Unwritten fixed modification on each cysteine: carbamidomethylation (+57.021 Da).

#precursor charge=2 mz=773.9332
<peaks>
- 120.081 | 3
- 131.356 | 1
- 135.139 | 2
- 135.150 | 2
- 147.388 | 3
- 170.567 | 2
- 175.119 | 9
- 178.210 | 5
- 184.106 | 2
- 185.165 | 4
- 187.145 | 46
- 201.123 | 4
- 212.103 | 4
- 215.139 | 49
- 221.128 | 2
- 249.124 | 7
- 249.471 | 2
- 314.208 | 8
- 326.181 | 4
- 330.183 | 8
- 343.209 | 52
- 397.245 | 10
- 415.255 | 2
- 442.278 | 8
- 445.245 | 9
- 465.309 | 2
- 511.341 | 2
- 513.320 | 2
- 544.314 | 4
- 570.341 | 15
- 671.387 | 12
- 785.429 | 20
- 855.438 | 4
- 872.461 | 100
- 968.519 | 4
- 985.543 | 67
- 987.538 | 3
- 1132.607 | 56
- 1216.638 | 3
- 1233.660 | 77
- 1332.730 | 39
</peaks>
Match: TIVTFLSNTGAVPAR
Confidence: 99%
Lower-ranked matches: -
Elemental formula: C69H115N19O21
Calculated monoisotopic mass: 1545.8515 Da
Share of listed intensity explained: 92%
Backbone bonds with an ion: 12 of 14
Source protein: Uncharacterized protein LOC113502771 (LOC113502771, A0A7E5WHU1)
Location: 727-741
Organism: Trichoplusia ni
Stretches of unproven order: T1-I2, P13-A14
Peak annotations: 872.46 y9 | 1233.66 y12 | 985.54 y10 | 1132.61 y11 | 343.21 y3 | 215.14 b2 | 187.15 a2 | 1332.73 y13 | 785.43 y8 | 570.34 y6 | 671.39 y7 | 397.25 b4-H2O | 175.12 y1 | 314.21 b3 | 442.28 y4 | 249.12 internal TF | 326.18 y3-NH3 | 544.31 b5-H2O | 855.44 y9-NH3 | 968.52 y10-NH3 | 201.12 internal VT | 120.08 imm. F | 1216.64 y12-NH3 | 221.13 internal TF-CO | 415.26 b4 | 513.32 y5

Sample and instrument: The study's record names Spodoptera frugiperda and Trichoplusia ni. Experimental condition: strain: High Five; material: cells; extract: tryptic peptides, high pH reversed-phase prefractionated; method: MaxQuant Andromeda peak list, HCD FTMS. Proteins were subjected to digestion with trypsin. Processing: isotope clusters collapsed and converted to charge 1; other peaks left as measured.